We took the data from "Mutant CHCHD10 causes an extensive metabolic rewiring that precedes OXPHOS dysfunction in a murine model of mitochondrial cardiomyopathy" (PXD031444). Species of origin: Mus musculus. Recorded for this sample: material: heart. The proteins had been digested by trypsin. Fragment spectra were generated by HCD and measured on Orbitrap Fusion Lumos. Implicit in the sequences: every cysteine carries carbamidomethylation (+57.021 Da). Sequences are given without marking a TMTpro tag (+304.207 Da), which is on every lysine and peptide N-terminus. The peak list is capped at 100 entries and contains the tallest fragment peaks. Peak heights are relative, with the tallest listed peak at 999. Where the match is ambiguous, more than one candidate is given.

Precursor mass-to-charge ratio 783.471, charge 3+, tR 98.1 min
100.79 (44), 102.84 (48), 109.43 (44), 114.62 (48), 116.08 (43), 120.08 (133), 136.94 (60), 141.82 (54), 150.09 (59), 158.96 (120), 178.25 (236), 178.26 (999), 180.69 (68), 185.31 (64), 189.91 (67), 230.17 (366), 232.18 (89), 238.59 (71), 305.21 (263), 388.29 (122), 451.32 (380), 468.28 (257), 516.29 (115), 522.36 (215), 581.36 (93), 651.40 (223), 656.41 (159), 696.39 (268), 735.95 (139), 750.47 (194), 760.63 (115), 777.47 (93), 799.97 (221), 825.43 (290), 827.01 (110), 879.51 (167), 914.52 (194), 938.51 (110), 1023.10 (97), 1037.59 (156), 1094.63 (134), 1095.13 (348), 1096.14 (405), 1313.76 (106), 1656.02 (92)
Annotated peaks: 451.32 y1+ | 522.36 y2+ | 651.40 y3+ | 750.47 y4+ | 879.51 y5+ | 656.41 y6++ | 827.01 y9++ | 468.28 b1+ | 581.36 b2+ | 696.39 b3+ | 825.43 b4+ | 938.51 b5+ | 1037.59 b6+ | 799.97 b8++ | 777.47 precursor-H2O+++ | 305.21 tag ion
Assignment: YLDEIVKEVEAK (almost certain)
Modified residues: only the fixed ones | Matched intensity: 42% | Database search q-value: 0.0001 | From protein: Nucleoprotein TPR (Tpr, F6ZDS4) | Residues: 496-507 | Measured neutral mass: 2347.391 Da | Order taken from the database: none